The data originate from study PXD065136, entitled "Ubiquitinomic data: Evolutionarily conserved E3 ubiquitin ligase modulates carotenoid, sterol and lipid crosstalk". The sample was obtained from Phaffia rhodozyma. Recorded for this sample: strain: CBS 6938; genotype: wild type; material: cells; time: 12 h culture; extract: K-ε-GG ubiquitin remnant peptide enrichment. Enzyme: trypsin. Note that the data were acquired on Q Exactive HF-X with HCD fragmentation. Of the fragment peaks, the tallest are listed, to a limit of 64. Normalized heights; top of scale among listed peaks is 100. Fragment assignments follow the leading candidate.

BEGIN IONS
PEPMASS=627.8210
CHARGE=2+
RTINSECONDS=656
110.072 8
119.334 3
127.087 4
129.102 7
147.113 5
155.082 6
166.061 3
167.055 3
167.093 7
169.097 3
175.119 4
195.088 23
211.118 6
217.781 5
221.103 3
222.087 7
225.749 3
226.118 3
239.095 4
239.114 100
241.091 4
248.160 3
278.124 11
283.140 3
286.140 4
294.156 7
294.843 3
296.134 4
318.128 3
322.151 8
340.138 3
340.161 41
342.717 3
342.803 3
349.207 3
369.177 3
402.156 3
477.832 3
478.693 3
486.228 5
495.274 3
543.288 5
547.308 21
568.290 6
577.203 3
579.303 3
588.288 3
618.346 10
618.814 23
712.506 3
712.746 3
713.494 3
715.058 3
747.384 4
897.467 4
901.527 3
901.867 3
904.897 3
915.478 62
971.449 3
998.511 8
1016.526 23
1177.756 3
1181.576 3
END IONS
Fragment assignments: b(2)+ 239.11; y(9)+ 915.48; b(3)+ 340.16; parent-H2O++ 618.81; y(10)+ 1016.53; y(5)+ 547.31; y(6)+ 618.35; y(10)-H2O+ 998.51; b(3)-H2O+ 322.15; imm. H 110.07; y(1)-H2O+ 129.10; y(11)-H2O++ 568.29; a(2)+ 211.12; y(1)+ 147.11; y(7)+ 747.38; y(9)-H2O+ 897.47; y(3)+ 349.21; int PAEA 369.18; y(2)+ 248.16; b(2)-H2O+ 221.10; int PA 169.10
Peptide: THTPAEAPTTTK, probability 99%
Monoisotopic mass: 1253.6252 Da; Error: +1.8 ppm; Explained intensity: 66%; Cleavages seen: 8 of 11; Neutral mass: 1253.627 Da; Order not shown by the fragments: T1-H2, P4-A5, P8-T9